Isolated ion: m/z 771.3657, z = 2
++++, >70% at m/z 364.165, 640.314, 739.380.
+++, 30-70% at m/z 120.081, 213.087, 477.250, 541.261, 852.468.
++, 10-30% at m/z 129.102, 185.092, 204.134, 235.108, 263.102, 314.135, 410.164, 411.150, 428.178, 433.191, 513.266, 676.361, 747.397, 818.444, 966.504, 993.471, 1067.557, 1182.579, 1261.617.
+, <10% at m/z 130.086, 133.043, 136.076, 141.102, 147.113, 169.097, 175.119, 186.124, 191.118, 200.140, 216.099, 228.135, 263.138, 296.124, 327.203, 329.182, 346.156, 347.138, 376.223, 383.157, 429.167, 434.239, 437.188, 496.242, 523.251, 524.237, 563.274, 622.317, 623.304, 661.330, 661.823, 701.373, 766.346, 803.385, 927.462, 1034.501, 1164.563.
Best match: FDPDTNIVYLC[Carbamidomethyl]GK (secure)
Mass error: -4.1 ppm | Measured neutral mass: 1540.717 Da | Peptide ends: one end was not made by the enzyme | Residues the ladder does not order: F1-D2
Ion assignments: 147.113 is y1; 204.134 is y2; 364.165 is y3; 477.250 is y4; 640.314 is y5; 739.380 is y6; 852.468 is y7; 966.504 is y8; 1067.557 is y9; 1182.579 is y10; 263.102 is b2; 129.102 is y1-H2O; 130.086 is y1-NH3; 186.124 is y2-H2O; 346.156 is y3-H2O; 347.138 is y3-NH3; 1164.563 is y10-H2O; 1261.617 is y11-H2O; 235.108 is a2; 185.092 is DP-CO internal; 200.140 is NI-CO internal; 213.087 is DP internal; 216.099 is TN internal; 228.135 is NI internal; 263.138 is VY internal; 296.124 is PDT-H2O internal; 314.135 is PDT internal; 327.203 is NIV internal; 329.182 is TNI internal; 376.223 is IVY internal; 428.178 is PDTN internal; 437.188 is YLC[Carbamidomethyl] internal; 541.261 is PDTNI internal; 120.081 is F immonium; 133.043 is C(cam) immonium; 136.076 is Y immonium

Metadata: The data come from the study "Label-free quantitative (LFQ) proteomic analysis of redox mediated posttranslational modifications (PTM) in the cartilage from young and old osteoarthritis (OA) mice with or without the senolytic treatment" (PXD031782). In terms of species, the sample is from Mus musculus. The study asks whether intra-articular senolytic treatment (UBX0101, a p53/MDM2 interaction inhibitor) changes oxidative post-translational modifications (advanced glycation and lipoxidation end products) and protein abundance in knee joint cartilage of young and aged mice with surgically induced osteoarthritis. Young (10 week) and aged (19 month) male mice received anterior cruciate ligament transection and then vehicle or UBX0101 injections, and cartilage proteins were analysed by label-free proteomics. The peptides result from digestion with trypsin. The mass spectrometer used for acquisition was Q Exactive HF.